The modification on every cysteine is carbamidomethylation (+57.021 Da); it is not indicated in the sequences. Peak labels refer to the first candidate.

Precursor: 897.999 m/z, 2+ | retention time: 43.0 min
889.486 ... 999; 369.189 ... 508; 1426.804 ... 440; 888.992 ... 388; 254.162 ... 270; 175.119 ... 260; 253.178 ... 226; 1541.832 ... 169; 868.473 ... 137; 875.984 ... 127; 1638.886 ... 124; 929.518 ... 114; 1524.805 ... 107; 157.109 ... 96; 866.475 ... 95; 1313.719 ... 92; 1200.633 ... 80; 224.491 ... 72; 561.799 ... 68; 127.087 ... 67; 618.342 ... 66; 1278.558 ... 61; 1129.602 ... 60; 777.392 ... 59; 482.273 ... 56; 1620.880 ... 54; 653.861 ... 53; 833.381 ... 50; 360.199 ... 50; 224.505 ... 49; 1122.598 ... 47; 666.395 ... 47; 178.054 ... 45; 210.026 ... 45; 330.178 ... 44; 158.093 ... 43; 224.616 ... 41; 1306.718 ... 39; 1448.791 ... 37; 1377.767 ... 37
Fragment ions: 175.12 (y1), 929.52 (y9), 1129.60 (y11), 1200.63 (y12), 1313.72 (y13), 1426.80 (y14), 1541.83 (y15), 1638.89 (y16), 254.16 (b2), 369.19 (b3), 482.27 (b4), 666.40 (b6), 866.48 (b8), 1122.60 (b10), 561.80 (b10++), 618.34 (b11++), 1306.72 (b12), 653.86 (b12++), 1448.79 (b14), 1620.88 (b16), 157.11 (y1-H2O), 158.09 (y1-NH3), 330.18 (y3-NH3), 1524.81 (y15-NH3), 888.99 (prec-H2O++), 889.49 (prec-NH3++)
ID: RPDLLAAEQQLAAATAR 0.99
Chemical formula: C76H131N25O25; Theoretical neutral mass: 1793.9748 Da; Cleavages seen: 12 of 16; Protein: Outer membrane protein OprM (oprM, A0A0S4KS28); Protein positions: 279-295; Protein's organism: Candidatus Nitrospira; Precursor neutral mass: 1793.983 Da

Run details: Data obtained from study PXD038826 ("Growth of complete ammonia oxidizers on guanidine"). Origin (species): Candidatus Nitrospira inopinata. The peptides result from digestion with trypsin. Fragmentation: HCD; instrument: Q Exactive HF.